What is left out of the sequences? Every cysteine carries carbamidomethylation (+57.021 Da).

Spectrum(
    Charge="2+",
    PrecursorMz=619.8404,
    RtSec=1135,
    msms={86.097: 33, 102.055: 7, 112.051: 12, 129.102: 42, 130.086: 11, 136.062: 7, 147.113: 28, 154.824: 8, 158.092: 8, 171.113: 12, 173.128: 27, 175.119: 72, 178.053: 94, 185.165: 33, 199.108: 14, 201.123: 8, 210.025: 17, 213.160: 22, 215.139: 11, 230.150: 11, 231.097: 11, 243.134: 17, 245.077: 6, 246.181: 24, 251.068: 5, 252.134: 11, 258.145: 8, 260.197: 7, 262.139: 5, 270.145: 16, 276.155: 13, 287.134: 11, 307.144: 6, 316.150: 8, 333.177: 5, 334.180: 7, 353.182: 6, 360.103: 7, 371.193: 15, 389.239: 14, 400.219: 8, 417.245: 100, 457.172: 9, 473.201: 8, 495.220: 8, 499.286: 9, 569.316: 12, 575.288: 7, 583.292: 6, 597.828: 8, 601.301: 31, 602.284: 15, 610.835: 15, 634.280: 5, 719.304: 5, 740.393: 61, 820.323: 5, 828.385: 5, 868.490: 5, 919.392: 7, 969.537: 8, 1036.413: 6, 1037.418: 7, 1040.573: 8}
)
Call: TPATKPPGQDVK
Posterior probability: 0.99
Modified residues: none; Chemical formula: C54H91N15O18; Calculated mass: 1237.6667 Da; Backbone bonds with an ion: 7 of 11; Species: Porites lobata; Order not shown by the fragments: P6-D10
Peak annotations: 129.102: y1-18; 130.086: y1-17; 147.113: y1; 171.113: a2; 199.108: b2; 246.181: y2; 252.134: b3-18; 270.145: b3; 353.182: b4-18; 371.193: b4; 495.220: int(PPGQD); 499.286: b5; 569.316: y11^2+; 610.835: parent-18^2+; 740.393: y7; 868.490: y8; 969.537: y9; 1040.573: y10

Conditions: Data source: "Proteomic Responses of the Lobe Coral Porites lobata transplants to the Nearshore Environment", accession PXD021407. Derived from Porites lobata. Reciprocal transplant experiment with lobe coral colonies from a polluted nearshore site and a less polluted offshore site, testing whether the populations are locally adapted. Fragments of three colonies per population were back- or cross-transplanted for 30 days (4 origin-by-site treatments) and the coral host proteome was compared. Sample details: material: coral fragment; extract: host S9 post-mitochondrial protein fraction, tryptic digest. Digest: trypsin. MS2 spectra: HCD, acquired on Q Exactive.